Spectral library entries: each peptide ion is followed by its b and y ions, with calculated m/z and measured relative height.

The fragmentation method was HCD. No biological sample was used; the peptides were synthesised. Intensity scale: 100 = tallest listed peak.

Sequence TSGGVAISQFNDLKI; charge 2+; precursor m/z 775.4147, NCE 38
132.102 4 (y1)
189.087 51 (b2)
246.108 8 (b3)
260.197 92 (y2)
303.130 100 (b4)
373.281 29 (y3)
402.198 33 (b5)
473.235 23 (b6)
488.308 16 (y4)
586.320 4 (b7)
602.351 26 (y5)
749.419 31 (y6)
877.478 10 (y7)
964.510 69 (y8)
1077.594 28 (y9)
1148.631 35 (y10)
1304.721 5 (y12)
1361.742 5 (y13)

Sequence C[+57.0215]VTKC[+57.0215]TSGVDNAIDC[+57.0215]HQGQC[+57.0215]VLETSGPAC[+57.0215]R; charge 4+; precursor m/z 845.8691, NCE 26
175.119 6 (y1)
252.123 10 (y4 2+)
260.106 10 (b2)
324.150 4 (y6 2+)
335.150 3 (y2)
361.154 3 (b3)
374.674 3 (y7 2+)
406.187 3 (y3)
447.694 3 (b8 2+)
497.228 7 (b9 2+)
503.239 41 (y4)
554.742 11 (b10 2+)
560.261 71 (y5)
611.763 13 (b11 2+)
647.282 100 (b12 2+)
647.293 100 (y6)
703.824 11 (b13 2+)
711.303 10 (b19 3+)
748.341 57 (y7)
750.327 8 (b6)
761.337 8 (b14 2+)
764.647 20 (b20 3+)
837.359 23 (b7)
877.383 56 (y8)
878.379 21 (b23 3+)
973.911 5 (b17 2+)
987.914 6 (y17 2+)
990.467 40 (y9)
993.449 8 (b9)
1002.422 17 (b18 2+)
1044.456 9 (y18 2+)
1066.451 47 (b19 2+)
1146.467 15 (b20 2+)
1194.510 6 (y21 2+)
1196.001 26 (b21 2+)
1252.543 5 (b22 2+)

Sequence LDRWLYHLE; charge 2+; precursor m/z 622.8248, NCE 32
148.060 8 (y1)
229.118 1 (b2)
261.145 27 (y2)
342.695 1 (b5 2+)
385.219 9 (b3)
398.203 21 (y3)
424.227 2 (b6 2+)
492.756 94 (b7 2+)
508.769 9 (y7 2+)
549.298 22 (b8 2+)
561.267 6 (y4)
566.283 1 (y8 2+)
571.299 5 (b4)
684.383 22 (b5)
847.446 100 (b6)
860.430 2 (y6)
984.505 34 (b7)
1016.531 1 (y7)
1097.589 1 (b8)
1131.558 1 (y8)

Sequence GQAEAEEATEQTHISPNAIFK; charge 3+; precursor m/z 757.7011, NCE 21
147.113 7 (y1)
186.087 68 (b2)
257.124 35 (b3)
386.167 19 (b4)
457.204 12 (b5)
564.314 3 (y10 2+)
586.247 7 (b6)
628.343 5 (y11 2+)
692.865 8 (y12 2+)
715.289 7 (b7)
743.388 20 (y13 2+)
776.430 6 (y7)
778.907 30 (y14 2+)
843.428 42 (y15 2+)
907.950 49 (y16 2+)
943.468 79 (y17 2+)
1007.989 57 (y18 2+)
1043.508 100 (y19 2+)

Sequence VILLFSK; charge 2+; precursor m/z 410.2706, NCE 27
147.113 3 (y1)
213.160 25 (b2)
234.145 15 (y2)
304.194 1 (y5 2+)
326.244 3 (b3)
360.736 1 (y6 2+)
381.213 25 (y3)
439.328 1 (b4)
494.297 19 (y4)
607.381 100 (y5)
720.465 20 (y6)

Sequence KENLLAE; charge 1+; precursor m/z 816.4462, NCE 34
148.060 11 (y1)
219.098 11 (y2)
258.145 42 (b2)
332.182 11 (y3)
372.188 49 (b3)
445.266 2 (y4)
485.272 100 (b4)
559.309 2 (y5)
598.356 96 (b5)
669.393 51 (b6)